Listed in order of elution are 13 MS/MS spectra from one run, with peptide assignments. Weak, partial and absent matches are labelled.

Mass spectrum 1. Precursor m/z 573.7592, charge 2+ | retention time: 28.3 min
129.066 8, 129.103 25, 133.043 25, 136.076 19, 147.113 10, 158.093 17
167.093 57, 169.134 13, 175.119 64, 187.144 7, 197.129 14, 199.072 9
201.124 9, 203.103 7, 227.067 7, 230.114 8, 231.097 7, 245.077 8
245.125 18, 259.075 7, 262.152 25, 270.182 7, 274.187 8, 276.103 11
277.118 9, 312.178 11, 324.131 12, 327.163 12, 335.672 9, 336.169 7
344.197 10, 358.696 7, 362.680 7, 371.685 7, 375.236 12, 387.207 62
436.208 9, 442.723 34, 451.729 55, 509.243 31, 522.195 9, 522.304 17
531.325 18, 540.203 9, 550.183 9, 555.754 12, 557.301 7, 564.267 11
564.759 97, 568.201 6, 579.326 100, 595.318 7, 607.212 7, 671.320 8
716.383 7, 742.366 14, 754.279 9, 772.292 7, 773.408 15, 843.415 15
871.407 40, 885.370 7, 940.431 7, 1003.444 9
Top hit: no peptide assigned

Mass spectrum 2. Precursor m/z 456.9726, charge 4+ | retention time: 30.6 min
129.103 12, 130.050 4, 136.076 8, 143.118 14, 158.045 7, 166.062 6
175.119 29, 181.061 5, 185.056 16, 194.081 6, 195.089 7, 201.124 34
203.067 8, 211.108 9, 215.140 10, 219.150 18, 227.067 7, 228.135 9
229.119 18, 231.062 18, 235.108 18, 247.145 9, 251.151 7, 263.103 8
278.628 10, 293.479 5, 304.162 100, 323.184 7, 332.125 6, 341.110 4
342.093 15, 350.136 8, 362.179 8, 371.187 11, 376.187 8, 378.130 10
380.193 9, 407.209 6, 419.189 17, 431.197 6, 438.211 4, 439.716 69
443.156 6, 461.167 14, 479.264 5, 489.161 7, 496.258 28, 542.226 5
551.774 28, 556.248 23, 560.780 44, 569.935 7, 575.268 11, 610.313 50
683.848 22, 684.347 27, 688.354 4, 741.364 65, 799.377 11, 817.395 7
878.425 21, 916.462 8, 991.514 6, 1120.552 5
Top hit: VQDDFVEIHGKHN[Deamidated]ER with an M+1 precursor [good, 85%] or another sequence or form [speculative, 15%]
Modified residues: deamidation on N13
Theoretical neutral mass: 1822.8598 Da
Bonds covered: 12 of 14
Protein's organism: Homo sapiens
What each peak is: 175.119 [y1], 195.089 [int. HG], 201.124 [int. VE-CO], 203.067 [int. DD-CO], 211.108 [b2-NH3], 219.150 [int. FV-CO], 228.135 [b2], 229.119 [int. VE], 231.062 [int. DD], 235.108 [int. DF-CO], 247.145 [int. FV], 251.151 [int. IH], 263.103 [int. DF], 278.628 [y4^2], 293.479 [y7^3], 304.162 [y2], 323.184 [int. HGK], 362.179 [y6-H2O^2], 371.187 [y6^2], 376.187 [int. FVE], 378.130 [int. DDF], 380.193 [int. EIH], 407.209 [y10^3], 419.189 [y3], 438.211 [int. GKHN[Deamidated]], 439.716 [y7^2], 479.264 [int. VEIH], 496.258 [y8^2], 551.774 [y9-H2O^2], 556.248 [y4], 560.780 [y9^2], 610.313 [y10^2], 683.848 [y11^2], 684.347 [y5], 741.364 [y6], 878.425 [y7], 991.514 [y8], 1120.552 [y9]

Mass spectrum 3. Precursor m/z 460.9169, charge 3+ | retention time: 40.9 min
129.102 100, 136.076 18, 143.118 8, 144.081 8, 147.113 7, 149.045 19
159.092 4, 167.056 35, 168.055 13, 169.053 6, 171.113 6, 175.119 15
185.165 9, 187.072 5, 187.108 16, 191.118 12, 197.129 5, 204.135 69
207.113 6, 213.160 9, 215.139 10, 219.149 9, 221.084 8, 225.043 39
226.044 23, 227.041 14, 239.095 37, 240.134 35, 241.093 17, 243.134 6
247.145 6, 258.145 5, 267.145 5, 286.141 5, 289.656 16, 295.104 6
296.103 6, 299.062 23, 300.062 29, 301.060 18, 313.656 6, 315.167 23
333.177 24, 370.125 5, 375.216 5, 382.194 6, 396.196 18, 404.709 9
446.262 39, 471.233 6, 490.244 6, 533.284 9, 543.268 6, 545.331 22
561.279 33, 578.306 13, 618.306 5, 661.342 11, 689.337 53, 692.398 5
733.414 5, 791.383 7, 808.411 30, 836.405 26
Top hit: AFRGEQFVLEK[Carbamidomethyl] [tentative, 40%] or AFRGEQFVLE[Carbamidomethyl]K [speculative, 35%] or another sequence or form [speculative, 25%]
What each peak is (top candidate): 187.108 [y1-NH3], 191.118 [a2], 204.135 [y1], 315.167 [y2-H2O], 333.177 [y2], 375.216 [b3], 446.262 [y3], 471.233 [int. RGEQ], 490.244 [int. FRGE], 533.284 [a5], 543.268 [b5-H2O], 545.331 [y4], 561.279 [b5], 661.342 [a6], 689.337 [b6], 692.398 [y5], 808.411 [a7], 836.405 [b7]

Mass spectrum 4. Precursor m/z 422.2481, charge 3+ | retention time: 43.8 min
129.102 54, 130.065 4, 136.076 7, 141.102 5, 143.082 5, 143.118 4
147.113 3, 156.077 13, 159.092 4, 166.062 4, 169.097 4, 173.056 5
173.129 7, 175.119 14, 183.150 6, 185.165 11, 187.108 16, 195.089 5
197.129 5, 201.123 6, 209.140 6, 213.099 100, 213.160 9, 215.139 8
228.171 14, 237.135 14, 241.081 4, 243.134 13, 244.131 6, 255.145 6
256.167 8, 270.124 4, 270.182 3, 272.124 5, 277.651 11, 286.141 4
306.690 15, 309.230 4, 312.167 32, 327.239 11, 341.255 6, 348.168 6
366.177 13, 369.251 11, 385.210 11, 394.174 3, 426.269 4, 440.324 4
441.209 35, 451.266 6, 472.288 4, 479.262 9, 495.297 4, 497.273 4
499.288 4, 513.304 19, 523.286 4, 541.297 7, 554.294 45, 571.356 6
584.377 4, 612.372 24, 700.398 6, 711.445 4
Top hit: VKVLGDVIEVHG [firm, 99%]
Modified residues: none
Theoretical neutral mass: 1263.7187 Da
Bonds covered: 8 of 11
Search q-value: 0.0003
Protein's organism: Homo sapiens
What each peak is: 173.056 [int. GD], 185.165 [int. VL-CO], 195.089 [y2-H2O], 209.140 [int. VH-CO], 213.099 [y2], 213.160 [int. VL], 215.139 [int. IE-CO], 228.171 [b2], 237.135 [int. VH], 243.134 [int. IE], 270.182 [int. VLG], 272.124 [int. GDV], 277.651 [y5^2], 286.141 [int. LGD], 306.690 [b6^2], 309.230 [b3-H2O], 312.167 [y3], 327.239 [b3], 341.255 [int. KVL], 348.168 [int. EVH-H2O], 366.177 [int. EVH], 385.210 [int. VLGD], 440.324 [b4], 441.209 [y4], 479.262 [int. IEVH], 554.294 [y5], 584.377 [a6], 612.372 [b6], 711.445 [b7]

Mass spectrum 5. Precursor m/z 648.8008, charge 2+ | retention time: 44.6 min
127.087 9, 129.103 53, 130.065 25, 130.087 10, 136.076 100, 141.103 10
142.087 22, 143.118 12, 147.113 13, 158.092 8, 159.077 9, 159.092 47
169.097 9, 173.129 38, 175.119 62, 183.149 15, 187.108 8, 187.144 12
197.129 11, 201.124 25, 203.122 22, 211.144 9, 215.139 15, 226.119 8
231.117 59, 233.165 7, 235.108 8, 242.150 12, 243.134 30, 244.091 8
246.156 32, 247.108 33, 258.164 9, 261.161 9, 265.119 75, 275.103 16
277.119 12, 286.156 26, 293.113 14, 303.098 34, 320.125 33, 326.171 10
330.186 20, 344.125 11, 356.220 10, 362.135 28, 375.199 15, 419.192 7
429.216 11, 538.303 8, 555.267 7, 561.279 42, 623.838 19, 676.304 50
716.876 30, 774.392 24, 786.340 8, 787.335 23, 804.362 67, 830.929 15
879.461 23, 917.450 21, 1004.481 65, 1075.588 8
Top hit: Q[Deamidated]YSLQN[Deamidated]WEAR [firm, 98%]
Modified residues: deamidation on Q1 and deamidation on N6
Theoretical neutral mass: 1295.5782 Da
Bonds covered: 8 of 9
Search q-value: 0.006
Protein's organism: Homo sapiens
What each peak is: 136.076 [immonium Y], 158.092 [y1-NH3], 159.092 [immonium W], 173.129 [int. SL-CO], 175.119 [y1], 201.124 [int. SL], 242.150 [int. LQ], 244.091 [int. QN[Deamidated]], 246.156 [y2], 265.119 [a2], 275.103 [b2-H2O], 293.113 [b2], 362.135 [b3-H2O], 375.199 [y3], 561.279 [y4], 676.304 [y5], 787.335 [y6-NH3], 804.362 [y6], 917.450 [y7], 1004.481 [y8]

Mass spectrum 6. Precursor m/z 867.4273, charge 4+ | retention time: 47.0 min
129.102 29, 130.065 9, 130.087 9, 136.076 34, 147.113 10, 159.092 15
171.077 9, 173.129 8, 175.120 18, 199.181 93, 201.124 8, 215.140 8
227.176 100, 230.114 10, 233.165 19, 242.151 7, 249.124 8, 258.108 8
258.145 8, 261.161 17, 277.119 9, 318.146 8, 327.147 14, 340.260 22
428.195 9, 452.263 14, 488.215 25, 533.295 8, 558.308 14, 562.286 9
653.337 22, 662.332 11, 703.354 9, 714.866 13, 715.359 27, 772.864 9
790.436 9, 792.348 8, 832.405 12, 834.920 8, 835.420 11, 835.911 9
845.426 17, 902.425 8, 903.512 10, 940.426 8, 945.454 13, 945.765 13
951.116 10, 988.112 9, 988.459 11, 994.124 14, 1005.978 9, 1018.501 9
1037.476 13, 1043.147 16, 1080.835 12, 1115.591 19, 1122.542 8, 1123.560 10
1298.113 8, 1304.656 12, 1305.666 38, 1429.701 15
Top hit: IIIFEQENFQGHSHELN[Deamidated]GPC[Carbamidomethyl]PN[Deamidated]LKETGVEK [good, 85%] or another sequence or form [speculative, 15%]
Modified residues: deamidation on N17, carbamidomethylation on C20 and deamidation on N22
Theoretical neutral mass: 3465.6511 Da
Bonds covered: 13 of 29
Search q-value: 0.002
Protein's organism: Homo sapiens
What each peak is: 129.102 [y1-H2O], 130.087 [y1-NH3], 147.113 [y1], 199.181 [a2], 227.176 [b2], 230.114 [int. EQ-CO], 233.165 [int. IF-CO], 249.124 [int. FE-CO], 258.108 [int. EQ], 258.145 [y2-H2O], 261.161 [int. IF], 277.119 [int. FE], 340.260 [b3], 452.263 [y8^2], 533.295 [y5], 558.308 [y10^2], 662.332 [y6], 715.359 [y13^2], 772.864 [y14^2], 790.436 [y7], 832.405 [b14-NH3^2], 903.512 [y8], 951.116 [y25^3], 994.124 [y26^3], 1005.978 [y18^2], 1043.147 [y27^3], 1080.835 [y28^3], 1115.591 [y10], 1429.701 [y13]

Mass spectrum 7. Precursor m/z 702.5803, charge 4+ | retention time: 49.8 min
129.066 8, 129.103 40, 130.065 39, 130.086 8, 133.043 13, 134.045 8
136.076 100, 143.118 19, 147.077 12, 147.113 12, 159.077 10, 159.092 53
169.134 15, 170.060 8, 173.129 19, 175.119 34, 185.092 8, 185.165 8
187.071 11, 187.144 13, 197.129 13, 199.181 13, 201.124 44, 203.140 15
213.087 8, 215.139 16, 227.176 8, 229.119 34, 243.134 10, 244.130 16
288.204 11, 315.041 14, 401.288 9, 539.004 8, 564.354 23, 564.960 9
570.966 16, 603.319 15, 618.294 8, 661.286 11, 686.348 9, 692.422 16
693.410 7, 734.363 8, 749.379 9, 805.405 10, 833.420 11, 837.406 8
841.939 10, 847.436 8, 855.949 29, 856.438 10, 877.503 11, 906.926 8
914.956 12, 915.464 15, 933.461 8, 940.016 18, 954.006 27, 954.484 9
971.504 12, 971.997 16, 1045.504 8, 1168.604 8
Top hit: VESGC[Carbamidomethyl]WM[Oxidation]LYERPN[Deamidated]YQGQQYLLR [fair, 65%] or VESGC[Carbamidomethyl]WM[Oxidation]LYERPNYQ[Deamidated]GQQYLLR [speculative, 15%] or VESGC[Carbamidomethyl]W[Oxidation]MLYERPN[Deamidated]YQGQQYLLR [speculative, 10%]
Protein's organism: Homo sapiens
What each peak is (top candidate): 133.043 [immonium C(cam)], 136.076 [immonium Y], 159.092 [immonium W], 175.119 [y1], 201.124 [a2], 229.119 [b2], 288.204 [y2], 401.288 [y3], 564.354 [y4], 692.422 [y5], 833.420 [y13^2], 877.503 [y7], 914.956 [y14^2], 915.464 [y14^2+i], 971.504 [y15^2], 971.997 [y15^2+i], 1168.604 [y9]

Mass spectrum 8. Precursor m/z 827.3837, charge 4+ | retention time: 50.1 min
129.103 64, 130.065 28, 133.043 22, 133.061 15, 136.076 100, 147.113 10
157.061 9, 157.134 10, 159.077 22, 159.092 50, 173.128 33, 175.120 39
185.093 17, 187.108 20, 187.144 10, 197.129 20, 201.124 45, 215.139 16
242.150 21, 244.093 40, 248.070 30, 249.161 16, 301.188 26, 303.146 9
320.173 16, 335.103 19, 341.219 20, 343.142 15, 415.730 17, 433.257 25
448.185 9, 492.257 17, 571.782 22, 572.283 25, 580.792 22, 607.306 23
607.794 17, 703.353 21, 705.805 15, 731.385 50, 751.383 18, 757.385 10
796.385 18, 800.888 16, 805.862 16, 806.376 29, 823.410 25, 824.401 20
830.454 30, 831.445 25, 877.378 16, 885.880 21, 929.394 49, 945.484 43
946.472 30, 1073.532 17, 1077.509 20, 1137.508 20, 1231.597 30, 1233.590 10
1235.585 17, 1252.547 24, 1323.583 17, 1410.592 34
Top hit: no confident match

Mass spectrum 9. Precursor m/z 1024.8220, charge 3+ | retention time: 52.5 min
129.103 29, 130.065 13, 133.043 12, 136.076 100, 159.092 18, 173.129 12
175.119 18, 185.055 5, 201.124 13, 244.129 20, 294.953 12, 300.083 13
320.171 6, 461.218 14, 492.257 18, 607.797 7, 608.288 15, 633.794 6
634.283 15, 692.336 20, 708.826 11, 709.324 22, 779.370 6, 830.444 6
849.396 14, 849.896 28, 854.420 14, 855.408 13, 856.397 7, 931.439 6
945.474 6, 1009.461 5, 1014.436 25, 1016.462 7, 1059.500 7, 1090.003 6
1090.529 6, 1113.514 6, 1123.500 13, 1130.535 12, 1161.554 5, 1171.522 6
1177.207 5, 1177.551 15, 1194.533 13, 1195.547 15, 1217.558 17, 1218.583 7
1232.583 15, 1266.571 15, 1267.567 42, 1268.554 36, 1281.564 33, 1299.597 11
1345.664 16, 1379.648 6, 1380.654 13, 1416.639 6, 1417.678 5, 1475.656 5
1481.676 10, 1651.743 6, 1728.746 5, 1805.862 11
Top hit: YRLPSNVDQSALSC[Carbamidomethyl]SLSAD[Dehydrated]GM[Oxidation]LTFC[Carbamidomethyl]GPK [speculative, 35%] or another sequence or form [fair, 65%]
What each peak is: 129.103 [y1-H2O], 133.043 [immonium C(cam)], 136.076 [immonium Y], 320.171 [b2], 461.218 [y4], 607.797 [b11-NH3^2], 608.288 [y5], 709.324 [y6], 830.444 [b7], 931.439 [b17-NH3^2], 945.474 [b8], 1009.461 [y9-NH3], 1059.500 [y10-CH4SO], 1123.500 [y10], 1130.535 [y11-CH4SO], 1171.522 [y22^2], 1194.533 [y11], 1217.558 [y12-CH4SO], 1281.564 [y12], 1417.678 [y14-CH4SO], 1481.676 [y14], 1728.746 [y16]

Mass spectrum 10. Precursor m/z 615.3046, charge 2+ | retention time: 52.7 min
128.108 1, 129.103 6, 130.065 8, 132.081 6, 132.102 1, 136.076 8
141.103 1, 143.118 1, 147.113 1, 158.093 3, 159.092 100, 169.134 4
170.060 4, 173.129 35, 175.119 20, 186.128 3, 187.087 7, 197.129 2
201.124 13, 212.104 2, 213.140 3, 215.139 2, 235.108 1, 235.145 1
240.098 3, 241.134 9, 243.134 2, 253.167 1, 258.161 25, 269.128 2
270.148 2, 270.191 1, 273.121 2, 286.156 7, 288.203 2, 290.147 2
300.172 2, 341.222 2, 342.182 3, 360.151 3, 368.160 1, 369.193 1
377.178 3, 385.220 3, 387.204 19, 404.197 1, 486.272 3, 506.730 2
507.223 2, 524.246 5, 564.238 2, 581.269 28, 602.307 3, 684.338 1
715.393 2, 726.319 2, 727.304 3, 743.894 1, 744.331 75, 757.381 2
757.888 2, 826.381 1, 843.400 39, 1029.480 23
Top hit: SLWVYGFSDR [firm, 99%]
Modified residues: none
Theoretical neutral mass: 1228.5877 Da
Bonds covered: 8 of 9
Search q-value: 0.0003
Protein's organism: Homo sapiens
What each peak is: 136.076 [immonium Y], 158.093 [y1-NH3], 159.092 [immonium W], 173.129 [a2], 175.119 [y1], 201.124 [b2], 235.108 [int. FS], 258.161 [int. WV-CO], 273.121 [y2-NH3], 286.156 [int. WV], 290.147 [y2], 300.172 [int. LW], 360.151 [y3-NH3], 368.160 [int. YGF], 369.193 [b3-H2O], 377.178 [y3], 387.204 [b3], 486.272 [b4], 506.730 [y8-NH3^2], 507.223 [y4-NH3], 524.246 [y4], 564.238 [y5-NH3], 581.269 [y5], 726.319 [y6-H2O], 727.304 [y6-NH3], 744.331 [y6], 826.381 [y7-NH3], 843.400 [y7], 1029.480 [y8]

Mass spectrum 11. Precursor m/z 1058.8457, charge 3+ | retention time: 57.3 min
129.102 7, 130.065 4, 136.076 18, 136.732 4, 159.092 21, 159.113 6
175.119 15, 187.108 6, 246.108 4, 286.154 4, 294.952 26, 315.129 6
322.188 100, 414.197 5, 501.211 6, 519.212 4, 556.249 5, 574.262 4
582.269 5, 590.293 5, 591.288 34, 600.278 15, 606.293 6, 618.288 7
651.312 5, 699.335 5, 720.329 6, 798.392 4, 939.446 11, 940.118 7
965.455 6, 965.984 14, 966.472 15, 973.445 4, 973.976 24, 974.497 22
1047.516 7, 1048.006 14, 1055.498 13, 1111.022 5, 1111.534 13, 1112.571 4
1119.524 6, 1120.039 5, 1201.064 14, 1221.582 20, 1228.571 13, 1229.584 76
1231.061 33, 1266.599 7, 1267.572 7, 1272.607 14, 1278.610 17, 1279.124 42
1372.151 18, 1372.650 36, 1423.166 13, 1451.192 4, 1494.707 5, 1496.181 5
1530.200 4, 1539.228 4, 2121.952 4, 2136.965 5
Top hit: VSSGTWVGYQYP[Oxidation]GYRGYQYLLEPGDFR [tentative, 60%] or another sequence or form [tentative, 40%]
What each peak is: 136.076 [immonium Y], 159.092 [immonium W], 159.113 [a2], 175.119 [y1], 187.108 [b2], 246.108 [int. SGT], 286.154 [int. WV], 322.188 [y2], 414.197 [b5-H2O], 574.262 [y5-NH3], 590.293 [a6], 591.288 [y5], 600.278 [b6-H2O], 618.288 [b6], 699.335 [b7-H2O], 720.329 [y6], 798.392 [y13-H2O^2], 965.455 [y16-NH3^2], 973.976 [y16^2], 1055.498 [y17^2], 1111.022 [y18-NH3^2], 1119.524 [y18^2], 1201.064 [y19^2], 1228.571 [b11], 1229.584 [y20^2], 1279.124 [y21^2], 1372.151 [y22^2], 1372.650 [y22^2+i], 1451.192 [y24^2], 1494.707 [y25^2]

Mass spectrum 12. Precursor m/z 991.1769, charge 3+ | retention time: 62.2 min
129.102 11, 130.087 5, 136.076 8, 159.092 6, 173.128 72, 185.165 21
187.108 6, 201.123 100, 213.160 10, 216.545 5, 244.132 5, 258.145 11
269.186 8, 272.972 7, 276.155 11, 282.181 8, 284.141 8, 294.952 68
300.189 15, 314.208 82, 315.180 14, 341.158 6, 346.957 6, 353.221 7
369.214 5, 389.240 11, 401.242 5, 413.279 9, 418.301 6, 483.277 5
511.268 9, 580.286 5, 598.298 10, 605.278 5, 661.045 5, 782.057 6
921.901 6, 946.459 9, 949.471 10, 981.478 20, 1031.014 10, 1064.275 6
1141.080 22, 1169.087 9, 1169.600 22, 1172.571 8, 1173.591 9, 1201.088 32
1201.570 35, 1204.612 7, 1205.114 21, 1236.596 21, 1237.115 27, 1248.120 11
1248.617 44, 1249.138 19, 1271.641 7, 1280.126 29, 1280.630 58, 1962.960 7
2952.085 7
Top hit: none found

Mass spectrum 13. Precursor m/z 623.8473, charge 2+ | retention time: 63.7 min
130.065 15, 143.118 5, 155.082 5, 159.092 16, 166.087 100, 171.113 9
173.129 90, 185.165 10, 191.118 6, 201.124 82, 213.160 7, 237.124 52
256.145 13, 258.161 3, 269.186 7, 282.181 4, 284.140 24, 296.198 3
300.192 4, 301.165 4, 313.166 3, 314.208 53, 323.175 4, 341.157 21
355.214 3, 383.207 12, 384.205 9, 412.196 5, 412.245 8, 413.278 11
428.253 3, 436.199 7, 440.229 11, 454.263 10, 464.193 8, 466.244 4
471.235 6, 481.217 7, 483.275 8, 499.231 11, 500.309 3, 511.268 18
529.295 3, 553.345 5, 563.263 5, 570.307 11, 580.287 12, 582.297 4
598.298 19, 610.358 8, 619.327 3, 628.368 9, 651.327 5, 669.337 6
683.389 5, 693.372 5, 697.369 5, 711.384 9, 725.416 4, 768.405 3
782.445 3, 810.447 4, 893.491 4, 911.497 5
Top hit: SIIVSAGPWVAF [firm, 99%]
Modified residues: none
Theoretical neutral mass: 1245.6758 Da
Bonds covered: 9 of 11
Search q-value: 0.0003
Protein's organism: Homo sapiens
What each peak is: 143.118 [int. VA-CO], 155.082 [int. GP], 159.092 [immonium W], 166.087 [y1], 171.113 [int. VA], 173.129 [a2], 185.165 [int. IV-CO], 201.124 [b2], 213.160 [int. IV], 237.124 [y2], 256.145 [int. PW-CO], 282.181 [int. IVS-H2O], 284.140 [int. PW], 296.198 [b3-H2O], 300.192 [int. IVS], 314.208 [b3], 383.207 [int. PWV], 412.196 [int. AGPW], 413.278 [b4], 440.229 [int. GPWV], 500.309 [b5], 610.358 [b7-H2O], 619.327 [y5], 628.368 [b7], 725.416 [b8], 893.491 [b9-H2O], 911.497 [b9]

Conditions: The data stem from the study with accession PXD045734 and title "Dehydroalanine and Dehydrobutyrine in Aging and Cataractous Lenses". Taxon: Homo sapiens. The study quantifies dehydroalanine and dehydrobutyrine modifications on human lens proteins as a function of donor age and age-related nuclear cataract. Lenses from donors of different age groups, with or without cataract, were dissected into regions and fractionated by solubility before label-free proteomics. The peptides result from digestion with trypsin. Instrument = Q Exactive; fragmentation = HCD.